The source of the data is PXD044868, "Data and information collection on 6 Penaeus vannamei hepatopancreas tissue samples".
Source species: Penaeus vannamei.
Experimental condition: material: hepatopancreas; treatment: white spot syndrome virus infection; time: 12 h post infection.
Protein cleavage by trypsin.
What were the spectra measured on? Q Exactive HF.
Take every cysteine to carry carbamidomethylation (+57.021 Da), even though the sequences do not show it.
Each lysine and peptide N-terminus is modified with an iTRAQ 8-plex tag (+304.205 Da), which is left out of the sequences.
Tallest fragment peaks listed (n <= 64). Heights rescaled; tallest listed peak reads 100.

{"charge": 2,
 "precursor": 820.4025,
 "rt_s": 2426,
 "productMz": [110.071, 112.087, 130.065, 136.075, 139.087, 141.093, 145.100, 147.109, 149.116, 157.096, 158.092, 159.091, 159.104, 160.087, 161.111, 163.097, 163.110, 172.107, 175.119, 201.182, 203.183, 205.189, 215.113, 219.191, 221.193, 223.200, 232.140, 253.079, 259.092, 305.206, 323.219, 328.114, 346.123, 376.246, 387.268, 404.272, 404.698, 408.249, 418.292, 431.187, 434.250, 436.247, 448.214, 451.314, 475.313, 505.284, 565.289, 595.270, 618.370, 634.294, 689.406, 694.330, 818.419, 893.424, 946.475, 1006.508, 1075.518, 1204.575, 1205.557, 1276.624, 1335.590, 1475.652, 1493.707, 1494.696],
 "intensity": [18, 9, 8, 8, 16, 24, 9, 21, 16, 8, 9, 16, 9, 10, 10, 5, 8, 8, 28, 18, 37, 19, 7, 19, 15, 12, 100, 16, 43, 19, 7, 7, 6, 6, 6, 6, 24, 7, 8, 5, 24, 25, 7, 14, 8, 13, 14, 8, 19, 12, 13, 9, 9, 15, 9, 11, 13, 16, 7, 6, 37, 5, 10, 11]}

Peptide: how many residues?
The peptide is 11 residues long.

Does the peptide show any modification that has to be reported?
No, none to report.

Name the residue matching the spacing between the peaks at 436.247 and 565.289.
gap=129.042; residue=glutamate (E); residue mass=129.043

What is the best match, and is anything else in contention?
MEEQALWTDGR
Assignment confidence: 0.99
Other candidates: nothing close

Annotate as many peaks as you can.
112.09 immonium R-NH3; 158.09 y1-NH3; 159.09 immonium W; 175.12 y1; 215.11 y2-NH3; 232.14 y2; 431.19 y4-NH3; 436.25 b1; 448.21 y4; 565.29 b2; 634.29 y5; 694.33 b3; 818.42 y7; 893.42 b5; 946.48 y8; 1006.51 b6; 1075.52 y9; 1204.58 y10; 1276.62 b8-NH3

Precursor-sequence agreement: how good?
Compared with the calculated m/z (820.4062), the error amounts to -4.5 ppm.

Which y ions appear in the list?
y1, y2, y4, y5, y7, y8, y9 and y10.